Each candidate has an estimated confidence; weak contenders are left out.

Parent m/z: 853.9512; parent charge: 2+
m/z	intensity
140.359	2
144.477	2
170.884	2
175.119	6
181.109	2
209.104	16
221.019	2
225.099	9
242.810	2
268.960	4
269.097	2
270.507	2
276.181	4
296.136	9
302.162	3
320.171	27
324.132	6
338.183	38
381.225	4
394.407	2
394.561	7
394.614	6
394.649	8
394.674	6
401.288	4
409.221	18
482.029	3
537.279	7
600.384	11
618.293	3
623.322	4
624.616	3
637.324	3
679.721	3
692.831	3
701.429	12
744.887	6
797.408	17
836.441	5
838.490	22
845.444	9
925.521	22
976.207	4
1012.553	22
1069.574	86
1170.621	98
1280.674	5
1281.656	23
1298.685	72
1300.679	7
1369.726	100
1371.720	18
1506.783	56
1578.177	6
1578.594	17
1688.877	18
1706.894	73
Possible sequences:
- ISHAQTGSSHTAGAILR: very high
Mods: none; Formula: C71H119N25O24; Precursor error: +1.1 ppm; Backbone bonds with an ion: 14 of 16; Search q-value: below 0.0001; Protein: Chemotaxis protein CheA (cheA, A0A0B7GWL2); Protein positions: 315-331
Fragment assignments: {"y(14)": 1369.73, "y(12)": 1170.62, "y(11)": 1069.57, "precursor": 1706.89, "y(13)": 1298.69, "y(15)": 1506.78, "b(3)": 338.18, "b(3)-H2O": 320.17, "y(13)-NH3": 1281.66, "y(9)": 925.52, "y(8)": 838.49, "y(10)": 1012.55, "b(4)": 409.22, "y(16)²⁺": 797.41, "internal HA": 209.10, "y(7)": 701.43, "y(6)": 600.38, "precursor-NH3²⁺": 845.44, "internal SH": 225.10, "internal SHA": 296.14, "b(5)": 537.28, "y(1)": 175.12, "y(15)-H2O²⁺": 744.89, "y(13)-H2O": 1280.67, "y(3)": 401.29, "a(4)": 381.23, "b(13)²⁺": 618.29, "internal HA-CO": 181.11}

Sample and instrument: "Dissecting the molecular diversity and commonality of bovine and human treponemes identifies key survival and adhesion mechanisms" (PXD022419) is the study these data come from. enzyme=trypsin. The measurements were made on Q Exactive.